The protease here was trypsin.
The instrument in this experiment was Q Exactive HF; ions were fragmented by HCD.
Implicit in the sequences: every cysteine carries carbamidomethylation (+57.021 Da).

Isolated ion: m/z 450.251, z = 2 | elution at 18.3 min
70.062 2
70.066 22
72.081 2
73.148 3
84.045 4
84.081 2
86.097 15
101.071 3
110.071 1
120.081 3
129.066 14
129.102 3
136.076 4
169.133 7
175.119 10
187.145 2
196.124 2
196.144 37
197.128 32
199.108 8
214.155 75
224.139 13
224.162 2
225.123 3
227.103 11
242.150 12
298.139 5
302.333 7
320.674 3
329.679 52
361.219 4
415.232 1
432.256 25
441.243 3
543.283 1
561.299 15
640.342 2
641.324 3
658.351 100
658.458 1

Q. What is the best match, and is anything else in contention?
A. QIPEASVR (prob. 99%)

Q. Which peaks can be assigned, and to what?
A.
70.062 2 n/a
70.066 22 immonium P
72.081 2 immonium V
73.148 3 n/a
84.045 4 immonium E-H2O
84.081 2 n/a
86.097 15 immonium L/I
101.071 3 a1
110.071 1 n/a
120.081 3 n/a
129.066 14 n/a
129.102 3 n/a
136.076 4 n/a
169.133 7 n/a
175.119 10 y1
187.145 2 n/a
196.124 2 n/a
196.144 37 n/a
197.128 32 n/a
199.108 8 internal PE-CO
214.155 75 a2
224.139 13 b2-H2O
224.162 2 n/a
225.123 3 b2-NH3
227.103 11 internal PE
242.150 12 b2
298.139 5 internal PEA
302.333 7 n/a
320.674 3 y6-H2O^2+
329.679 52 y6^2+
361.219 4 y3
415.232 1 y4-NH3
432.256 25 y4
441.243 3 parent-H2O^2+
543.283 1 y5-H2O
561.299 15 y5
640.342 2 y6-H2O
641.324 3 y6-NH3
658.351 100 y6
658.458 1 n/a